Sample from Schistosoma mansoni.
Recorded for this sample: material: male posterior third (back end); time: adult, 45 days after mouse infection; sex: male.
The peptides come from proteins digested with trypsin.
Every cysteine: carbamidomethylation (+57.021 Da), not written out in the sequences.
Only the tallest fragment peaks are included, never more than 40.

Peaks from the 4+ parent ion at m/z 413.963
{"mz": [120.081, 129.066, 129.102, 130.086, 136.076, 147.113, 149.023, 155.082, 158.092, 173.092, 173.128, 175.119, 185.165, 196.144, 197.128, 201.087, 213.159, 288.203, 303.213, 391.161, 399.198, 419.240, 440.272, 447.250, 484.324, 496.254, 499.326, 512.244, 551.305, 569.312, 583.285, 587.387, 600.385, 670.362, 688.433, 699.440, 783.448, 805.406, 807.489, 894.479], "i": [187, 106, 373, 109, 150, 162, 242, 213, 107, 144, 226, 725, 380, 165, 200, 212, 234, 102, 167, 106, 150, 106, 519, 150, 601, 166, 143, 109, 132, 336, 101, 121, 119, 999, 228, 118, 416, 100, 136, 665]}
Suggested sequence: EAAENNLQITEHKR (high)
PTMs: none; Chemical formula: C68H113N23O25; Monoisotopic mass: 1651.8278 Da; Intensity explained: 49%; Backbone bonds with an ion: 7 of 13; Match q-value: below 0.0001; Observed mass: 1651.823 Da
Interpreted peaks: 175.119 y1, 303.213 y2, 440.272 y3, 569.312 y4, 670.362 y5, 783.448 y6, 201.087 b2, 158.092 y1-NH3, 551.305 y4-H2O, 894.479 y7-NH3, 447.250 y7-H2O++, 173.092 a2, 496.254 internal-TEHK